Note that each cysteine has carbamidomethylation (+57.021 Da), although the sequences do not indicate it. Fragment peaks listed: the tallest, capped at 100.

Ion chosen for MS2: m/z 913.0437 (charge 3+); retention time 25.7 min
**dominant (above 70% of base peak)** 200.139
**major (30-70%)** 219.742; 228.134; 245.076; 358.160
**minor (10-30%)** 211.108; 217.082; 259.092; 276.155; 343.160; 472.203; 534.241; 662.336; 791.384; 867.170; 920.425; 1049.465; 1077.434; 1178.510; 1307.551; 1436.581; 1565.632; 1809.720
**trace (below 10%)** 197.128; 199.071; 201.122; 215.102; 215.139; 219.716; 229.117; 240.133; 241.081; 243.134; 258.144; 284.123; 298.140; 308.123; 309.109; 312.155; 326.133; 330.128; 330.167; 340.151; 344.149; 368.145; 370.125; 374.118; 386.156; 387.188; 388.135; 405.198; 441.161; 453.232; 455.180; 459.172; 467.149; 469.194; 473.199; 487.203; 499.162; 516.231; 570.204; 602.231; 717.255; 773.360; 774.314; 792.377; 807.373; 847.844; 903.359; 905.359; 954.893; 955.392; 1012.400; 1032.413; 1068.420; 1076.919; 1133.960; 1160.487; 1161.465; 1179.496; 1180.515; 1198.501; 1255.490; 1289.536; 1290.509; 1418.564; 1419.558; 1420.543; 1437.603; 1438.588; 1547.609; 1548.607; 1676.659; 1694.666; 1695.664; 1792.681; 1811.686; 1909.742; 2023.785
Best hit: NLDEIEDVDEEEEEEEEKEEEK
Probability: 99%
Mass error: -1.9 ppm
Cleavages seen: 19 of 21
Protein match: Plasmodium RESA N-terminal domain-containing protein (PF3D7_1201000, Q8I635)
Protein positions: 261-282
Taxon: Plasmodium falciparum
Precursor neutral mass: 2736.109 Da
Stretches of unproven order: N1-L2, E21-K22
Peak identities: a2+ 200.139, internal LD-CO 201.122, b2-NH3+ 211.108, internal DV 215.102, internal EI-CO 215.139, internal DE-CO 217.082, b2+ 228.134, internal LD 229.117, internal EE-H2O 241.081, internal EI 243.134, internal DE 245.076, y2-H2O+ 258.144, internal EE 259.092, y2+ 276.155, b3-NH3+ 326.133, internal DVD 330.128, internal LDE-H2O 340.151, b3+ 343.160, internal LDE 358.160, internal EEE-H2O 370.125, internal DEE 374.118, y3-H2O+ 387.188, internal EEE 388.135, y3+ 405.198, b4-NH3+ 455.180, internal EDVD 459.172, b4+ 472.203, internal DEIE 487.203, y4-H2O+ 516.231, y4+ 534.241, y5+ 662.336, y6-H2O+ 773.360, y12-H2O++ 774.314, y6+ 791.384, y13++ 847.844, y14++ 905.359, y7+ 920.425, y15++ 954.893, y15++ M+1 955.392, y16++ 1012.400, y8+ 1049.465, y17-NH3++ 1068.420, y17++ 1076.919, y9-H2O+ 1160.487, y9-NH3+ 1161.465, y9+ 1178.510, y20++ 1255.490, y10-H2O+ 1289.536, y10-NH3+ 1290.509, y10+ 1307.551, y11-H2O+ 1418.564, y11-NH3+ 1419.558, y11+ 1436.581, y12-H2O+ 1547.609, y12-NH3+ 1548.607, y12+ 1565.632, y13-H2O+ 1676.659, y13+ 1694.666, y13+ M+1 1695.664, y14-NH3+ 1792.681, y14+ 1809.720, y16+ 2023.785

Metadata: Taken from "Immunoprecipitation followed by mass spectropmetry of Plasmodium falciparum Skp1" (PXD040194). Sampled organism(s): Plasmodium falciparum 3D7. The proteins had been digested by trypsin. Note that the data were acquired on Q Exactive HF with HCD fragmentation.